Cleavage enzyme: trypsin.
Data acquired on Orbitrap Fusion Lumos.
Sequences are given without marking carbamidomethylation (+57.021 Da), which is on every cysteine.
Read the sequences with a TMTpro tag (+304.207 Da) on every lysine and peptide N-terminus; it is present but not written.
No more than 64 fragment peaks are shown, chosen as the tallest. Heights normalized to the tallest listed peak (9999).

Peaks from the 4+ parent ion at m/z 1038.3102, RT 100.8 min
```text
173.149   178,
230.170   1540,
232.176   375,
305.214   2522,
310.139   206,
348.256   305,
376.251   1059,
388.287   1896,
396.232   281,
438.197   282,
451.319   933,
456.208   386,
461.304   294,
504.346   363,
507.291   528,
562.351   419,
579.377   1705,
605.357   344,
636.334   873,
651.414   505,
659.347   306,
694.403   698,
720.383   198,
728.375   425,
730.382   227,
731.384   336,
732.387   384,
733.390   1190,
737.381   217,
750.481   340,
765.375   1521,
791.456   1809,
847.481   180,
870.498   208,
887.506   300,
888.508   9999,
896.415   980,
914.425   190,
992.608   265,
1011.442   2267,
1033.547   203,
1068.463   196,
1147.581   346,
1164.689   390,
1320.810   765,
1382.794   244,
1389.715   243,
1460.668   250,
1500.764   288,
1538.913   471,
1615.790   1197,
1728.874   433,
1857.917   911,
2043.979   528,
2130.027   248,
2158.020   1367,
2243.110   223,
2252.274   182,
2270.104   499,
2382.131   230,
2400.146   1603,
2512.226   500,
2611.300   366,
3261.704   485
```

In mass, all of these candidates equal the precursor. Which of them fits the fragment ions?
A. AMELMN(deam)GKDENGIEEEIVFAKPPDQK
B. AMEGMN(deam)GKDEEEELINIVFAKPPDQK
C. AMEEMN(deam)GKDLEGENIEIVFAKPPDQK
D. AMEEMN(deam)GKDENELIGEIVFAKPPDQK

Chosen: C (AMEEMN(deam)GKDLEGENIEIVFAKPPDQK). Matched b and y ion counts: 13 for A, 12 for B, 22 for C and 18 for D.

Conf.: 0.99
Fragment assignments: 888.51: y5, 305.21: intact tag, 1011.44: b6, 791.46: y4, 579.38: y2, 2400.15: b16, 765.38: b4, 2158.02: b14, 1615.79: b9, 376.25: b1, 896.42: b5, 451.32: y1, 1857.92: b11, 636.33: b3, 1320.81: y6, 694.40: y3, 2043.98: b13, 507.29: b2, 651.41: FAK internal, 1538.91: y8, 1728.87: b10, 562.35: y2-NH3, 504.35: AK internal, 605.36: N(deam)GK internal, 750.48: VFAK internal, 348.26: a1, 1500.76: b8, 438.20: PPDQ internal, 396.23: y4++, 2130.03: a14, 2382.13: b16-H2O, 737.38: a4, 870.50: y5-H2O, 310.14: PPD internal, 720.38: N(deam)GKD internal, 1068.46: b7